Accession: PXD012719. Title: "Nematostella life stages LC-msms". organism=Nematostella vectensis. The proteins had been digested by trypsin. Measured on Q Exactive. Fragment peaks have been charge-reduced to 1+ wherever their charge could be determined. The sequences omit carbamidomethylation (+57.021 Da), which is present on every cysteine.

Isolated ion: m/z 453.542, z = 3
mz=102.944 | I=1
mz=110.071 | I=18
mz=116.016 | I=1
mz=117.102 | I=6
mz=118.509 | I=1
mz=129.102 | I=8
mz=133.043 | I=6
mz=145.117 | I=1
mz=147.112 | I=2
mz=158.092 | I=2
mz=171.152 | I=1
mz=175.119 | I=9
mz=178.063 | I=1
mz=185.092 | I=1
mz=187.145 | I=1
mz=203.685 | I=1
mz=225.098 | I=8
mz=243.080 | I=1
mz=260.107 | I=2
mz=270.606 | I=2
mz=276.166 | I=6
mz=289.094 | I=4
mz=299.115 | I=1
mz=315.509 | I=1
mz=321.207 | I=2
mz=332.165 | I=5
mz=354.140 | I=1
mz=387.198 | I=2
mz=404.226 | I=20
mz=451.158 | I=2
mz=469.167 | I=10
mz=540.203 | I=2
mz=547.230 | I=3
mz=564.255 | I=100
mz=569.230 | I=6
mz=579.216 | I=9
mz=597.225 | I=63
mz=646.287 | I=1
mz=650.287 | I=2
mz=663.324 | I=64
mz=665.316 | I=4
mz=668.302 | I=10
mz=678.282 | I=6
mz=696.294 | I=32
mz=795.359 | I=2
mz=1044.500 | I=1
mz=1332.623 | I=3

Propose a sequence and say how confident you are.
HSEDAGVVCQTR 0.99

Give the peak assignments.
564.255 y4 | 663.324 y5 | 597.225 b6 | 696.294 b7 | 404.226 y3 | 110.071 H immonium | 469.167 b4 | 668.302 a7 | 579.216 b6-H2O | 175.119 y1 | 225.098 b2 | 276.166 y2 | 678.282 b7-H2O | 569.230 a6 | 133.043 C(cam) immonium | 332.165 y5(2+) | 289.094 int(CQ) | 547.230 y4-NH3 | 451.158 b4-H2O | 260.107 int(VC) | 540.203 b5 | 795.359 b8 | 387.198 y3-NH3 | 158.092 y1-NH3 | 270.606 b5(2+) | 354.140 b3 | 299.115 b6(2+)

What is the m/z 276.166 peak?
Peak m/z 276.166 -> y2: the last 2 residues (TR), charge 1+.

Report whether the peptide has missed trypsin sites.
Zero missed sites.

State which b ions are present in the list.
b2, b3, b4, b5, b6, b7 and b8.